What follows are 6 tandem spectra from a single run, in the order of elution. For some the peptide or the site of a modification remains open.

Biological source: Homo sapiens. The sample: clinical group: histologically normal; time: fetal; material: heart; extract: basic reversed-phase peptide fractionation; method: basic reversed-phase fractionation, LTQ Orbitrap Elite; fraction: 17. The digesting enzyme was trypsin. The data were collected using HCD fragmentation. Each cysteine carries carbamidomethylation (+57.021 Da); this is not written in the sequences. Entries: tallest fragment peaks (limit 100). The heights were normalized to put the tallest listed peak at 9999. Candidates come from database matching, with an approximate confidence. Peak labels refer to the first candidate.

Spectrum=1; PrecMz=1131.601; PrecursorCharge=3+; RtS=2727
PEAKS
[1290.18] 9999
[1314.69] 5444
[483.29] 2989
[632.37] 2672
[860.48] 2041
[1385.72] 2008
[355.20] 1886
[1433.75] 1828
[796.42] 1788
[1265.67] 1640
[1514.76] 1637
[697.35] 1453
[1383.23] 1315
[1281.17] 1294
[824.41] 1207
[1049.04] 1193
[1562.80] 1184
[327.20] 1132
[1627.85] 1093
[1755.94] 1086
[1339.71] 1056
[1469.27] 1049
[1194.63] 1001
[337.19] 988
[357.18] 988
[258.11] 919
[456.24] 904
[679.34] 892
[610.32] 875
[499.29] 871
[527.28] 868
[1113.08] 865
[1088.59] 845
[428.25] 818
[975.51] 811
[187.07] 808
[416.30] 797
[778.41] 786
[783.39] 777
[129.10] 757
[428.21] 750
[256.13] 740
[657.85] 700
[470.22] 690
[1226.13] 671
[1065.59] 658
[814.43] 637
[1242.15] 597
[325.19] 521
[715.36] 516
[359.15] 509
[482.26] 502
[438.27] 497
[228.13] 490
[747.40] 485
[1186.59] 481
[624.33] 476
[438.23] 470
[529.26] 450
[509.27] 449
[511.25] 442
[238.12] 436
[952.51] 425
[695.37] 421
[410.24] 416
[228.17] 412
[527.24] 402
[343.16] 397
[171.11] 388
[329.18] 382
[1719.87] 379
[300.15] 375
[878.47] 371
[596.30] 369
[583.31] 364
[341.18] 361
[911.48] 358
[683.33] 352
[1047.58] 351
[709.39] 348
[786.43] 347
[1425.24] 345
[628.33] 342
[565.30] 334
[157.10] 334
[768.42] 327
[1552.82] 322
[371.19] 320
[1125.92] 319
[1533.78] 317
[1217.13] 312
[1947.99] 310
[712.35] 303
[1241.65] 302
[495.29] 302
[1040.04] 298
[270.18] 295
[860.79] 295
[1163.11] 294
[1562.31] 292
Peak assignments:
mz,ion
416.30,y3+ +LRK
632.37,y5+ +SE
747.40,y6+ +D
860.48,y7+ +L
975.51,y8+ +D
1088.59,y9+ +L
1314.69,y11+ +PE
657.85,y11++
1385.72,y12+ +A
1514.76,y13+ +E
1627.85,y14+ +L
1755.94,y15+ +K
878.47,y15++
1049.04,y18++ +PED
1113.08,y19++ +K
1241.65,y22++ +GTV
1290.18,y23++ +P
1339.71,y24++ +V
1383.23,y25++ +S
1433.75,y26++ +T
1469.27,y27++ +A
1533.78,y28++ +E
1562.31,y29++ +G
157.10,b2+ +VG
270.18,b3+ +L
327.20,b4+ +G
456.24,b5+ +E
527.28,b6+ +A
628.33,b7+ +T
715.36,b8+ +S
814.43,b9+ +V
911.48,b10+ +P
1040.04,b21++
1281.17,y23-H2O++
1425.24,y26-NH3++
438.23,b5-H2O+
509.27,b6-H2O+
610.32,b7-H2O+
697.35,b8-H2O+
796.42,b9-H2O+
129.10,a2+
428.25,a5+
499.29,a6+
786.43,a9+
1125.92,precursor-NH3+++
171.11,internal GL
187.07,internal GE
228.13,internal GLG
228.17,internal VK
238.12,internal PGT-H2O
256.13,internal PGT
258.11,internal GEA
300.15,internal LGE
337.19,internal KPE-H2O
341.18,internal SVPG
355.20,internal KPE
357.18,internal GLGE
359.15,internal GEAT
371.19,internal LGEA
470.22,internal KPED
483.29,internal PGTVK
583.31,internal PEDKL
712.35,internal PEDKLE
1242.15,y22++ iso1
Putative peptide: VGLGEATSVPGTVKPEDKLEAPELDLDSELRK (prob. 0.99)
Modified residues: none
Matched intensity: 78%
Order taken from the database: V1-G2, G11-V13, P15-D17, P22-E23, S28-E29, L30-K32

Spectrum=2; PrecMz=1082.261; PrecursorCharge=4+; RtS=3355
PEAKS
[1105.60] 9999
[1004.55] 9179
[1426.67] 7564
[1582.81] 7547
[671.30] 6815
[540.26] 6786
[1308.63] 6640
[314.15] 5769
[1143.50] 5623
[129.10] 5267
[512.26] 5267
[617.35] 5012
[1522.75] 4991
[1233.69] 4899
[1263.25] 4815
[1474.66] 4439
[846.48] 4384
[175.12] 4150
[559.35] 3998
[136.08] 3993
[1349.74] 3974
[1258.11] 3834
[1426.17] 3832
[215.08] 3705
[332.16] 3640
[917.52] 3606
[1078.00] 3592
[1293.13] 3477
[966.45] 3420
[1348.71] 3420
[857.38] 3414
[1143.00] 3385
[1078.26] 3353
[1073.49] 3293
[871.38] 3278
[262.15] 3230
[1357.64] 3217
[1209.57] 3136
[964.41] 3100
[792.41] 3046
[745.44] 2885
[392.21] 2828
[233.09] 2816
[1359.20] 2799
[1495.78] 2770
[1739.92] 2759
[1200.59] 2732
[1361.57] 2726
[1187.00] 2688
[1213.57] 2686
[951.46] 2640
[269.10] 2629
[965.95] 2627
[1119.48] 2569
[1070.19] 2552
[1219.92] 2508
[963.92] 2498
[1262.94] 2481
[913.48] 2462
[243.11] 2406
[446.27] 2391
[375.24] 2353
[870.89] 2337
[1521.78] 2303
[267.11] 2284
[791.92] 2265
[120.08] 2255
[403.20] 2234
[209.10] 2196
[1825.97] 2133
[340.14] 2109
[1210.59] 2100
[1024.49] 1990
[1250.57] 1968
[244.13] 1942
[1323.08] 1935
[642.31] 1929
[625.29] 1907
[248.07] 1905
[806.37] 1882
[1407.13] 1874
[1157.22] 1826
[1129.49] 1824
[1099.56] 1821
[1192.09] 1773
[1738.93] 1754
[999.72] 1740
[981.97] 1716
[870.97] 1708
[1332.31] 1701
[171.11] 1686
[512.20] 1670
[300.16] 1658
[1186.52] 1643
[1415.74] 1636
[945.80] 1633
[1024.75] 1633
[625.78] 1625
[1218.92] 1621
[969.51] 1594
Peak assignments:
mz,ion
175.12,y1+ +R
262.15,y2+ +S
375.24,y3+ +L
446.27,y4+ +A
559.35,y5+ +L
745.44,y6+ +W
846.48,y7+ +T
917.52,y8+ +A
1004.55,y9+ +S
1105.60,y10+ +T
1233.69,y11+ +K
617.35,y11++
1348.71,y12+ +D
1495.78,y13+ +F
1582.81,y14+ +S
791.92,y14++
1738.93,y16+ +GV
1825.97,y17+ +S
913.48,y17++
1293.13,y24++
1357.64,y25++ +E
1426.17,y26++ +H
1218.92,y32+++
233.09,b2+ +MT
332.16,b3+ +V
403.20,b4+ +A
540.26,b5+ +H
671.30,b6+ +M
857.38,b7+ +W
1119.48,b9+ +FD
1361.57,b11+ +NQ
1474.66,b12+ +I
806.37,b13++ +H
870.89,b14++ +E
963.92,b16++ +AD
1129.49,b19++ +TTE
1186.52,b20++ +N
215.08,b2-H2O+
314.15,b3-H2O+
512.26,a5+
171.11,internal VA
209.10,internal AH
243.11,internal NQ
244.13,internal DK
267.11,internal HE
269.10,internal HM
340.14,internal AHM
120.08,imm F
871.38,b14++ iso1
1426.67,y26++ iso1
Putative peptide: MTVAHMWFDNQIHEADTTENQSGVSFDKTSATWLALSR isolated at M+1 (prob. 0.45); or MTVAHMWFDNQIHEADTTEN(deam)QSGVSFDKTSATWLALSR (prob. 0.35); or MTVAHMWFDNQIHEADTTENQ(deam)SGVSFDKTSATWLALSR (prob. 0.05)

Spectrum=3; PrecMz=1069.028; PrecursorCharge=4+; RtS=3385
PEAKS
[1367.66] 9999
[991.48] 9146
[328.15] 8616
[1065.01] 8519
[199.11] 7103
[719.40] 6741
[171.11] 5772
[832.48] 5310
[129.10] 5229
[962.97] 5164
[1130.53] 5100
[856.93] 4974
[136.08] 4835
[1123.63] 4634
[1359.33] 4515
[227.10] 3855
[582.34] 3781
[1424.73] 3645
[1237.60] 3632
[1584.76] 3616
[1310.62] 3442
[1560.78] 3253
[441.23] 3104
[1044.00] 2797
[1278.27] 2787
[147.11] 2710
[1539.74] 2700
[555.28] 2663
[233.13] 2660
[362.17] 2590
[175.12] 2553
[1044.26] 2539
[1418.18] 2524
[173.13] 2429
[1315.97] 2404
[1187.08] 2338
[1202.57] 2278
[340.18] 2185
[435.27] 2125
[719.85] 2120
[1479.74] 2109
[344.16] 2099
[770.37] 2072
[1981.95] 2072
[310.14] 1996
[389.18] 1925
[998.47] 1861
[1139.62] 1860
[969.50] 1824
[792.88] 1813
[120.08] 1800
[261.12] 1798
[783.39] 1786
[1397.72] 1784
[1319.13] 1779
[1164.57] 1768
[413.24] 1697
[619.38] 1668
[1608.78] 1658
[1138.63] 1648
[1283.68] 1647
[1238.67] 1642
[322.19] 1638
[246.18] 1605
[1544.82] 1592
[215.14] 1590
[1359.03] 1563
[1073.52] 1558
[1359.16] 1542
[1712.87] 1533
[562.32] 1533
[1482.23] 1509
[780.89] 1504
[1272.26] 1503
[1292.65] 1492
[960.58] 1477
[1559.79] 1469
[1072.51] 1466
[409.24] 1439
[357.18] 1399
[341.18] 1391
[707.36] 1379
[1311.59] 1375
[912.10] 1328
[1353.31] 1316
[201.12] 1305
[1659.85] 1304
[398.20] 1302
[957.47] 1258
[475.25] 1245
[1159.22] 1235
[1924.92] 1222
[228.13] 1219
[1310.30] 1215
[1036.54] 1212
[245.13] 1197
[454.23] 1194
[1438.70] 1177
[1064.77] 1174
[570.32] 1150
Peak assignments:
mz,ion
175.12,y1+ +R
322.19,y2+ +F
435.27,y3+ +I
582.34,y4+ +F
719.40,y5+ +H
832.48,y6+ +L
960.58,y7+ +K
1123.63,y8+ +Y
562.32,y8++
1238.67,y9+ +D
1424.73,y11+ +GE
1584.76,y12+ +C
792.88,y12++
1712.87,y13+ +K
856.93,y13++
1924.92,y15+ +PD
962.97,y15++
1981.95,y16+ +G
991.48,y16++
1065.01,y17++ +F
1130.53,y18++ +M
1187.08,y19++ +I
1237.60,y20++ +T
1319.13,y21++ +Y
1367.66,y22++ +P
912.10,y22+++
1418.18,y23++ +T
1482.23,y24++ +K
1072.51,y26+++ +HD
1202.57,y29+++ +DQF
1278.27,y31+++ +NL
1315.97,y32+++ +L
199.11,b2+ +TP
328.15,b3+ +E
441.23,b4+ +L
555.28,b5+ +N
783.39,b7+ +LD
1438.70,b12+
719.85,b12++
1539.74,b13+ +T
770.37,b13++
310.14,b3-H2O+
171.11,a2+
413.24,a4+
1064.77,precursor-NH3++++
215.14,internal TI
227.10,internal PE
228.13,internal LN
233.13,internal PY-CO
245.13,internal IM
261.12,internal PY
340.18,internal PEL
341.18,internal PDK
344.16,internal TPY-H2O
357.18,internal ELN
362.17,internal TPY
398.20,internal GPDK
454.23,internal PELN
475.25,internal PYTI
120.08,imm F
136.08,imm Y
Putative peptide: TPELNLDQFHDKTPYTIMFGPDKCGEDYKLHFIFR (prob. 0.99)
Modified residues: only the fixed ones
Matched intensity: 71%
Order taken from the database: T1-P2, Q8-F9, H10-D11, P21-D22, G25-E26

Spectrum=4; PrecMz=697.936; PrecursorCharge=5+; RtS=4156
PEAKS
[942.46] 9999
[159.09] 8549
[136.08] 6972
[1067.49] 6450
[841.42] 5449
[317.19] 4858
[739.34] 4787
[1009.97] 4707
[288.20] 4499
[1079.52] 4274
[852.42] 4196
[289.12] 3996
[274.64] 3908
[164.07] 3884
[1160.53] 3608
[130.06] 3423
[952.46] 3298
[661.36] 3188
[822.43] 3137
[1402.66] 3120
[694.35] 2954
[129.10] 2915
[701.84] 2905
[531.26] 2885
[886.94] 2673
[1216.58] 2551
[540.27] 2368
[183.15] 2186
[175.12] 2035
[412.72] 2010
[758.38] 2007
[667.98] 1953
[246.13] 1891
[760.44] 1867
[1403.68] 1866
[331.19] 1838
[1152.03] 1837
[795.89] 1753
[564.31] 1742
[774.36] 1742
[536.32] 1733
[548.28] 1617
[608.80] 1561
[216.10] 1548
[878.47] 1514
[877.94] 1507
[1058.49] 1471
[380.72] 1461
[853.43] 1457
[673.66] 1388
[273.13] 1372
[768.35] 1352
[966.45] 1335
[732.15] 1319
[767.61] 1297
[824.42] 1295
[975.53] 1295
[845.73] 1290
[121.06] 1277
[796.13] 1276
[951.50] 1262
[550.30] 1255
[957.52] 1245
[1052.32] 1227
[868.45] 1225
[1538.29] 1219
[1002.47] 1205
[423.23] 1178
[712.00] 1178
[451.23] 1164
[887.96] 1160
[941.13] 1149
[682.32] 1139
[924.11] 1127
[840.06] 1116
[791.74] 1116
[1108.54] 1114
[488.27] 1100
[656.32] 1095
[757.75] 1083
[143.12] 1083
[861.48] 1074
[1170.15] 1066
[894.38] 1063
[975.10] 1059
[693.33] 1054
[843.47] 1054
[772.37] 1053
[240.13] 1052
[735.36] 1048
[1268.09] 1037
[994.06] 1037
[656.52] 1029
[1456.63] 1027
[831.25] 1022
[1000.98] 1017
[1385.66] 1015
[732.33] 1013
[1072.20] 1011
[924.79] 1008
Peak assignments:
mz,ion
175.12,y1+ +R
288.20,y2+ +L
694.35,y5+ +YNE
841.42,y6+ +F
942.46,y7+ +T
1079.52,y8+ +H
540.27,y8++
1216.58,y9+ +H
608.80,y9++
1402.66,y10+ +W
701.84,y10++
758.38,y11++ +I
822.43,y12++ +K
886.94,y13++ +E
952.46,y14++ +M
1009.97,y15++ +D
673.66,y15+++
1067.49,y16++ +D
712.00,y16+++
1160.53,y17++ +W
1268.09,y19++ +TN
845.73,y19+++
682.32,b5+
739.34,b6+ +G
852.42,b7+ +I
951.50,b8+ +V
531.26,y8-H2O++
1385.66,y10-NH3+
693.33,y10-NH3++
877.94,y13-H2O++
1000.98,y15-H2O++
1058.49,y16-H2O++
1152.03,y17-NH3++
216.10,internal TN
136.08,imm Y
159.09,imm W
Putative peptide: (ac)-YPIEHGIVTNWDDMEKIWHHTFYNELR (prob. 0.99)
Modified residues: acetylation on the N-terminus
Matched intensity: 52%
Order taken from the database: Y1-H5, T9-N10, Y23-E25

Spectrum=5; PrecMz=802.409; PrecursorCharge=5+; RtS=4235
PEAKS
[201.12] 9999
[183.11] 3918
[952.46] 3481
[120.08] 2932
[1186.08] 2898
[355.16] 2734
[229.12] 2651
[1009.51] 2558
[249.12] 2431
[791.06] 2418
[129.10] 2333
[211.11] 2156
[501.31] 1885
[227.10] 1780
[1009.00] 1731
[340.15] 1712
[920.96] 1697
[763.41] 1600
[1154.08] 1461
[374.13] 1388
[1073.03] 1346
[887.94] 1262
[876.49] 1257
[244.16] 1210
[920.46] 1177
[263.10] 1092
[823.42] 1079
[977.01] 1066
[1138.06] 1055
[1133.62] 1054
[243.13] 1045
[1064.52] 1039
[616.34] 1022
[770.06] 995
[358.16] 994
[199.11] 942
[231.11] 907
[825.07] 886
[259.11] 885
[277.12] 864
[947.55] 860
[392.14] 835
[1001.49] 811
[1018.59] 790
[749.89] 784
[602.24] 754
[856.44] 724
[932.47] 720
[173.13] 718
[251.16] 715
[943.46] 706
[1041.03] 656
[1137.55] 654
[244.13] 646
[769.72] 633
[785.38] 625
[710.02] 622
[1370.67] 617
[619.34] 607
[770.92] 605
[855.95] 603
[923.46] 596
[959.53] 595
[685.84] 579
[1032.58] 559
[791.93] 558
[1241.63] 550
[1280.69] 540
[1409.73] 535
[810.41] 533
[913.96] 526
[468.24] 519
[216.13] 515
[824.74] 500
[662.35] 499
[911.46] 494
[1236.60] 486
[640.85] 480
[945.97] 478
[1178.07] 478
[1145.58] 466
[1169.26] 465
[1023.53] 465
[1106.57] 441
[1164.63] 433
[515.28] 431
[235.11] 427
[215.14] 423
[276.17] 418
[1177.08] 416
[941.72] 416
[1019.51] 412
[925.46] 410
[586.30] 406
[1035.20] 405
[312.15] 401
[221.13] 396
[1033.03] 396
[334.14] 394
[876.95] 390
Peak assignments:
mz,ion
244.16,y2+ +PK
501.31,y4+ +RT
251.16,y4++
616.34,y5+ +D
763.41,y6+ +F
876.49,y7+ +L
1023.53,y8+ +M(ox)
1241.63,y10+ +AF
1370.67,y11+ +E
685.84,y11++
749.89,y12++ +K
823.42,y13++ +F
887.94,y14++ +E
952.46,y15++ +E
1009.00,y16++ +I
1073.03,y17++ +Q
1137.55,y18++ +E
1186.08,y19++ +P
791.06,y19+++
1236.60,y20++ +T
824.74,y20+++
1106.57,y27+++
229.12,b2+ +EV
358.16,b3+ +E
932.47,b16++
129.10,y1-H2O+
959.53,y8-CH4SO+
855.95,y14-CH4SO++
920.46,y15-CH4SO++
943.46,y15-H2O++
977.01,y16-CH4SO++
1041.03,y17-CH4SO++
1064.52,y17-NH3++
1154.08,y19-CH4SO++
1177.08,y19-H2O++
211.11,b2-H2O+
340.15,b3-H2O+
602.24,b5-H2O+
1001.49,b9-H2O+
810.41,b14-H2O++
923.46,b16-H2O++
201.12,a2+
199.11,internal TP
215.14,internal IE-CO
216.13,internal SK
221.13,internal FT-CO
227.10,internal PE
231.11,internal FT-H2O
235.11,internal FD-CO
243.13,internal IE
249.12,internal FT
259.11,internal EF-H2O
263.10,internal FD
276.17,internal FK
277.12,internal EF
334.14,internal FDA
355.16,internal PEQ
374.13,internal EFD-H2O
392.14,internal EFD
468.24,internal PEQI
120.08,imm F
825.07,y20+++ iso1
856.44,y14-CH4SO++ iso1
920.96,y15-CH4SO++ iso1
1009.51,y16++ iso1
1138.06,y18++ iso1
Putative peptide: EVEFDASKIKIEFTPEQIEEFKEAFM(ox)LFDRTPK (prob. 0.99)
Modified residues: oxidation on M26
Matched intensity: 79%
Order taken from the database: E1-V2, F4-A6, S7-F13, A24-F25, R30-T31, P32-K33

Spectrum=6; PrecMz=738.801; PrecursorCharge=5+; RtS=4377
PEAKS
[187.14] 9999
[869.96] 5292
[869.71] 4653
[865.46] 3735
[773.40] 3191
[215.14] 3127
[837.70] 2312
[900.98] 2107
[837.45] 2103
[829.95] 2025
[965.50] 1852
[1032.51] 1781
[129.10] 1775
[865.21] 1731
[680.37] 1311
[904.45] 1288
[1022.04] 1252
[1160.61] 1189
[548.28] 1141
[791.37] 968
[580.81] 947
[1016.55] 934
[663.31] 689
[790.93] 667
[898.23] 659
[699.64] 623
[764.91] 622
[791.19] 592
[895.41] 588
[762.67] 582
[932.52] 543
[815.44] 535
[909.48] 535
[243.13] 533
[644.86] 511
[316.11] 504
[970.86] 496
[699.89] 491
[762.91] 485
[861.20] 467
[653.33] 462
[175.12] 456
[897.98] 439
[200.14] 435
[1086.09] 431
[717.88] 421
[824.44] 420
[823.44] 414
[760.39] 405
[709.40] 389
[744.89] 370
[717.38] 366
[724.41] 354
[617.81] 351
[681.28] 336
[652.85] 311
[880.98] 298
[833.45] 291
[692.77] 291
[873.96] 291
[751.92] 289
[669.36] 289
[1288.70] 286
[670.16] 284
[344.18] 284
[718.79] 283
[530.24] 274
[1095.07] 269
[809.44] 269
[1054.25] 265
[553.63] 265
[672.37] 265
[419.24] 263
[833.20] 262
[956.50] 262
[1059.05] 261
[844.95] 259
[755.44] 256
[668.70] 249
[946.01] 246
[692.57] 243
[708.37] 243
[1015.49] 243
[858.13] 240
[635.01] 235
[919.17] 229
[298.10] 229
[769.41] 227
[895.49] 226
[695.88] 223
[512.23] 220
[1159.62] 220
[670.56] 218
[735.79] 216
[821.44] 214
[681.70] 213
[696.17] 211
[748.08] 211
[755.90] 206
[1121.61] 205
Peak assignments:
mz,ion
175.12,y1+ +R
419.24,y3+ +ML
548.28,y4+ +E
663.31,y5+ +D
791.37,y6+ +Q
904.45,y7+ +L
1032.51,y8+ +Q
1160.61,y9+ +K
580.81,y9++
1288.70,y10+ +K
644.86,y10++
680.37,y11++ +A
744.89,y12++ +E
773.40,y13++ +G
829.95,y14++ +L
553.63,y14+++
865.46,y15++ +A
900.98,y16++ +A
965.50,y17++ +E
1022.04,y18++ +L
681.70,y18+++
1086.09,y19++ +K
1121.61,y20++ +A
748.08,y20+++
932.52,y25+++
970.86,y26+++ +D
1054.25,y28+++ +LH
670.16,y30^5 +GE
215.14,b2+ +TL
344.18,b3+ +E
530.24,b5+ +GE
895.41,b8+ +LHD
760.39,b14++
824.44,b15++ +K
880.98,b16++ +L
1016.55,b19++ +EAA
1015.49,y8-NH3+
821.44,y14-NH3++
956.50,y17-H2O++
512.23,b5-H2O+
815.44,b15-H2O++
187.14,a2+
200.14,internal AK
243.13,internal LE
298.10,internal EGE-H2O
316.11,internal EGE
Putative peptide: TLEGELHDLRGQVAKLEAALGEAKKQLQDEMLR (prob. 0.99)
Modified residues: none
Matched intensity: 58%
Order taken from the database: T1-L2, G4-E5, L6-H7, L9-V13, M31-L32